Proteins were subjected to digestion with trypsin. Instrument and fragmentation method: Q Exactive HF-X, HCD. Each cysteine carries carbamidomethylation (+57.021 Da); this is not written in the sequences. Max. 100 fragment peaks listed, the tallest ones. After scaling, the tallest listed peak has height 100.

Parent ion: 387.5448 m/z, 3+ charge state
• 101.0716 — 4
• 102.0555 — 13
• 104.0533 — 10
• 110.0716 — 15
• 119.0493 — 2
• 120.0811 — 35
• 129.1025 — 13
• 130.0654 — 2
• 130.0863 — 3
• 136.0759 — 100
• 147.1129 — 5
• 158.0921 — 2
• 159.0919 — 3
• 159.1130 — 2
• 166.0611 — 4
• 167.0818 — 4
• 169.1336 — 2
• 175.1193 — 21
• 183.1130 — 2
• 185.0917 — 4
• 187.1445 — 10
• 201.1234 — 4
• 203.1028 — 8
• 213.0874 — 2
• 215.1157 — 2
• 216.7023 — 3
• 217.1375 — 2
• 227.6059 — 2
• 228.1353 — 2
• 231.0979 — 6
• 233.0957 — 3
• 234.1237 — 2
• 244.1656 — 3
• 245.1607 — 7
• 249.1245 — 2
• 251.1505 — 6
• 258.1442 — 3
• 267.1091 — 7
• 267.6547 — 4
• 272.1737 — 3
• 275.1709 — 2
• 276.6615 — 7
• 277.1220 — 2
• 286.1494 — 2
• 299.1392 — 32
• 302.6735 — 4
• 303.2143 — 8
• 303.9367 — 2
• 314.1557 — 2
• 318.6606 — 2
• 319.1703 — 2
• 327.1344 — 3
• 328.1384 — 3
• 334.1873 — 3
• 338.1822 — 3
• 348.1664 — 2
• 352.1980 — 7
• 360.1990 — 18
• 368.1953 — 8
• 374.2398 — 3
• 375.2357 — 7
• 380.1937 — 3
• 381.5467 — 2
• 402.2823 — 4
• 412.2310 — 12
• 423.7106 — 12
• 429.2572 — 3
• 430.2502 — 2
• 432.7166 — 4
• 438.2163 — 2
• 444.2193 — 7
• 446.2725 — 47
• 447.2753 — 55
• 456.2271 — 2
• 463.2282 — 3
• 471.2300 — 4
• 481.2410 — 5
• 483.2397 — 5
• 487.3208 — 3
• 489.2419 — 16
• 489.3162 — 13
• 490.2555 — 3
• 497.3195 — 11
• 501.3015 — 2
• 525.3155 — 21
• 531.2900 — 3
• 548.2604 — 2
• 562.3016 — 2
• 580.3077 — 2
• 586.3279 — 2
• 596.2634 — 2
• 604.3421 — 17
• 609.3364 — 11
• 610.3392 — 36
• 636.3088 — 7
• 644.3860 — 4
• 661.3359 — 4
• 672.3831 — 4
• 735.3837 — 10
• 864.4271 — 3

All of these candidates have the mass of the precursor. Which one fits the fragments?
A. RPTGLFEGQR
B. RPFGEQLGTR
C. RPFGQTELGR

A
How many b and y ions match? 8 for A, 2 for B and 1 for C.

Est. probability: 99%
Annotated peaks:
m/z 101.0716: immonium Q
m/z 102.0555: immonium E
m/z 120.0811: immonium F
m/z 158.0921: y1-17
m/z 175.1193: y1
m/z 286.1494: y2-17
m/z 318.6606: y5^2+
m/z 338.1822: b3-17
m/z 360.1990: y3
m/z 412.2310: b4
m/z 471.2300: y4-18
m/z 489.2419: y4
m/z 497.3195: a5
m/z 525.3155: b5
m/z 636.3088: y5
m/z 644.3860: a6
m/z 672.3831: b6
Probable co-eluting peptide: TIHEVTEMDSVKR [z=4] - y2 303.2143, b3 352.1980, y3 402.2823, b4 481.2410, y4 489.3162, b5 580.3077, y5 604.3421, y6 735.3837, y7 864.4271